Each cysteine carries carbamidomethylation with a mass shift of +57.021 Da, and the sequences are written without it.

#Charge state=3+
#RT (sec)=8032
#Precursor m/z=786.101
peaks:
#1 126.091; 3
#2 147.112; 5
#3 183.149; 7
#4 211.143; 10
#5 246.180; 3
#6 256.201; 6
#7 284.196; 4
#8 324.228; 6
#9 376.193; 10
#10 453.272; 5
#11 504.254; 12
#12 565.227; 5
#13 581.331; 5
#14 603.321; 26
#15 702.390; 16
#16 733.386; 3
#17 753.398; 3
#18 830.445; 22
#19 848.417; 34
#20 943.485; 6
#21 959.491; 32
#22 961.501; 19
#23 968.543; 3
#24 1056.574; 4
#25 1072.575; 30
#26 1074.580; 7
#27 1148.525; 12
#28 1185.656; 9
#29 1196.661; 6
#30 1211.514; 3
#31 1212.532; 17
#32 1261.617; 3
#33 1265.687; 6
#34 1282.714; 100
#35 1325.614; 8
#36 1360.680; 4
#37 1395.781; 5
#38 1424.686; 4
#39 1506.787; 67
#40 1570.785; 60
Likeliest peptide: K[Acetyl]ISSFQDILPLLEQVVQSNR
Reliability: likely, 70%
Alternative assignments: [Acetyl]-KISSFQDILPLLEQVVQSNR (long shot, 15%)
These differ only in where the modification sits.
Labelled peaks (best match):
126.091 → Imm-K(ac)-NH3
183.149 → internal LP-CO
211.143 → internal LP
256.201 → a2+
284.196 → b2+
324.228 → internal ILP
376.193 → y3+
453.272 → internal PLLE
504.254 → y4+
581.331 → internal PLLEQ
603.321 → y5+
702.390 → y6+
733.386 → b6+
830.445 → y7+
848.417 → b7+
943.485 → b8-H2O+
959.491 → y8+
961.501 → b8+
1056.574 → b9-H2O+
1072.575 → y9+
1074.580 → b9+
1185.656 → y10+
1265.687 → y11-NH3+
1282.714 → y11+
1395.781 → y12+

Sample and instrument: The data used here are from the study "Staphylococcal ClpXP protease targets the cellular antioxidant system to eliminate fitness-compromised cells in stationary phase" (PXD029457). Sample: Staphylococcus aureus. Digest: trypsin. Instrument of acquisition: Orbitrap Fusion Lumos.